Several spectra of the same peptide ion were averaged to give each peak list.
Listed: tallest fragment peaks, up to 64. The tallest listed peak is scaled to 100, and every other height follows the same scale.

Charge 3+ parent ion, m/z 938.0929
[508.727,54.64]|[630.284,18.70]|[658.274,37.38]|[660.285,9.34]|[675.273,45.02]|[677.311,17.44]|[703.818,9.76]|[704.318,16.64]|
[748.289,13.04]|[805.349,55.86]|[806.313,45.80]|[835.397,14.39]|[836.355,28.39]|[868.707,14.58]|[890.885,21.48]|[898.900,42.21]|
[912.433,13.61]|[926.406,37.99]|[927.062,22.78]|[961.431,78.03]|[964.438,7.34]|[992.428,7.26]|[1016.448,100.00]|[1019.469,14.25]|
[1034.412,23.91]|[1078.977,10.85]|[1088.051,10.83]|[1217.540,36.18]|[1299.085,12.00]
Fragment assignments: 508.73 (y9++), 630.28 (a6+), 658.27 (b6+), 675.27 (y6+), 805.35 (b7+), 806.31 (y7+), 890.89 (y16++), 926.41 (y17++), 961.43 (b9+), 1016.45 (y9+)
Peptide call: M(+15.99)APNEVFGVAFNGGFNQPIMC(+57.02)GGEPR
Certainty: fairly high
PTMs: oxidation on M1 and carbamidomethylation on C21
Chemical formula: C122H182N34O37S3
Order taken from the database: M1-V6, G8-V9, F11-Q17, P18-I19, C21-R26

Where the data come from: Sample origin: Zea mays. Which fragmentation method? CID.